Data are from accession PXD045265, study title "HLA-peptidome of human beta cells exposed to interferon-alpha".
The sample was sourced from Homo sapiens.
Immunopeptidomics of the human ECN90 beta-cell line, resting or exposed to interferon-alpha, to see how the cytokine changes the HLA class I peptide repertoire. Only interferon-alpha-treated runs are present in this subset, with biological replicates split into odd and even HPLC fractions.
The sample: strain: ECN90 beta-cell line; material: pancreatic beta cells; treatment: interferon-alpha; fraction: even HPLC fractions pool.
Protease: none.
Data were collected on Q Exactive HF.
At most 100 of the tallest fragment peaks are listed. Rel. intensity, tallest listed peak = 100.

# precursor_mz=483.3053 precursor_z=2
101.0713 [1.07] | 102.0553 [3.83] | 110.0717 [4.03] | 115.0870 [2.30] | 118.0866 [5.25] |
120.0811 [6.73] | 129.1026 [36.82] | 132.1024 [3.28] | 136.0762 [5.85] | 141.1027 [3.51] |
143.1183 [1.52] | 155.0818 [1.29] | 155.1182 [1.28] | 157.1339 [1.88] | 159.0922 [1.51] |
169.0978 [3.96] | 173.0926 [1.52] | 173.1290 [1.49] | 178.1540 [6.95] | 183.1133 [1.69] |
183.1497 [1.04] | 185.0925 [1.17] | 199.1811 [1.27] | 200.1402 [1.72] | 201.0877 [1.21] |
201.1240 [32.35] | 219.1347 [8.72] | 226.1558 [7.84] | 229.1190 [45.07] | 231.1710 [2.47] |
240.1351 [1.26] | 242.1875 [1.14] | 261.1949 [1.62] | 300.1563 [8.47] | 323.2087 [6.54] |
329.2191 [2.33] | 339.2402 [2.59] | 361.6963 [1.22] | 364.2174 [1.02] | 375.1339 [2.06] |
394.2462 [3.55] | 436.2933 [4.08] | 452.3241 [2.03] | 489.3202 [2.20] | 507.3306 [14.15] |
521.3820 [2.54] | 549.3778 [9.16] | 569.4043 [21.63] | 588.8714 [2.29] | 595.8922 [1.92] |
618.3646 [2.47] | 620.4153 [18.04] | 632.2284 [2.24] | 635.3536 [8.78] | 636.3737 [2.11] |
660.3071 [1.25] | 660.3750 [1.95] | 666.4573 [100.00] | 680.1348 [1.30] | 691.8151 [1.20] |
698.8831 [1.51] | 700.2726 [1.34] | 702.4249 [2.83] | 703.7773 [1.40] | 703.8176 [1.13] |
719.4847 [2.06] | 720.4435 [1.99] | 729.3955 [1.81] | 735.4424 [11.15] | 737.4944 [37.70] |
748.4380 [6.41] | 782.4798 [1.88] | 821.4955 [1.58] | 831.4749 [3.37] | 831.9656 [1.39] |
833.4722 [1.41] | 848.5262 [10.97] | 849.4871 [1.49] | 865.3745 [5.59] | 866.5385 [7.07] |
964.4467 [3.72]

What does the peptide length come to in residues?
9 amino acid residues.

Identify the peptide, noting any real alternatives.
- VEAPPKILV | confident

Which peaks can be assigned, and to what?
m/z 102.06: imm E
m/z 118.09: y1
m/z 141.10: int AP-CO
m/z 169.10: int AP
m/z 173.09: int EA-CO
m/z 201.09: int EA
m/z 201.12: a2
m/z 226.16: int PK
m/z 229.12: b2
m/z 231.17: y2
m/z 242.19: int KI
m/z 300.16: b3
m/z 323.21: int PPK
m/z 339.24: int PKI
m/z 394.25: int APPK
m/z 436.29: int PPKI
m/z 452.32: int PKIL
m/z 549.38: int PPKIL
m/z 569.40: y5
m/z 666.46: y6
m/z 735.44: b7
m/z 737.49: y7
m/z 848.53: b8
m/z 866.54: y8

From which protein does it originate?
IST1 homolog (IST1, P53990), residues 154 to 162.

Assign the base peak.
m/z 666.4573 is assigned as y6, that is, the last 6 residues (PPKILV), charge 1+.

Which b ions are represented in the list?
b2, b3, b7 and b8.

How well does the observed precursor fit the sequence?
The error is +0.3 ppm, given a calculated m/z of 483.3051.